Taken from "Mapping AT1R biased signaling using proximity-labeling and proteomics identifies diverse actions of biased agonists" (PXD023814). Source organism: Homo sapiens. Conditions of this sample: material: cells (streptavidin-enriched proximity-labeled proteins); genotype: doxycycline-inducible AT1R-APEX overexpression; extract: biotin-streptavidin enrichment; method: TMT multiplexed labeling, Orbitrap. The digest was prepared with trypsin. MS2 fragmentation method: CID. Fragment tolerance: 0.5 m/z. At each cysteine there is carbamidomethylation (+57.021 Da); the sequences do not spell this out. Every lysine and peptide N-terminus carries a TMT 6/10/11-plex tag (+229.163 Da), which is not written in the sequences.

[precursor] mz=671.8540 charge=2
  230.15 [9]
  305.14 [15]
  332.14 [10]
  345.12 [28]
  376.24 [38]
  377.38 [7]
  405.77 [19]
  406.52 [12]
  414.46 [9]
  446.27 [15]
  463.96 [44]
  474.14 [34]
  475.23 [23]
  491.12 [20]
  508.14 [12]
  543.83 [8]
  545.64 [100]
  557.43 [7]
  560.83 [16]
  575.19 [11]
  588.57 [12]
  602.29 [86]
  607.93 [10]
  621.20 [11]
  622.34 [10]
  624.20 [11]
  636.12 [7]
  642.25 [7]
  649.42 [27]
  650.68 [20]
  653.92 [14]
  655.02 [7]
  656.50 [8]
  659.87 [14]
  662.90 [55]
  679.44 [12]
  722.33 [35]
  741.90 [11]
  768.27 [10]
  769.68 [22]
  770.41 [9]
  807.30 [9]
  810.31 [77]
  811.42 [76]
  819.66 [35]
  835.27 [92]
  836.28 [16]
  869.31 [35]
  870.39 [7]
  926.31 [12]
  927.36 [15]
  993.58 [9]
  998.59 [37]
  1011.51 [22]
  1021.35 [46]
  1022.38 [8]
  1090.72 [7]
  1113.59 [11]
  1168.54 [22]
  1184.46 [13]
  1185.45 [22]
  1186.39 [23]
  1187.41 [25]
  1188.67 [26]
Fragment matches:
* 508.14 = y3
* 621.20 = y4
* 768.27 = y5
* 869.31 = y6
* 998.59 = y7
* 345.12 = b1
* 474.14 = b2
* 575.19 = b3
* 722.33 = b4
* 835.27 = b5
* 1021.35 = b6
* 1168.54 = b7
* 305.14 = y2-17
* 557.43 = b3-18
* 446.27 = a2
* 662.90 = parent-18^2
* 836.28 = b5 iso1
* 870.39 = y6 iso1
* 1022.38 = b6 iso1
Interpretation: DETFLWFR
Confidence in the match: 0.99
Cleavages seen: 7 of 7 | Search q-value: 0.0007 | Source protein: Unconventional myosin-X (MYO10, Q9HD67) | Taxon: Homo sapiens | Precursor neutral mass: 1341.693 Da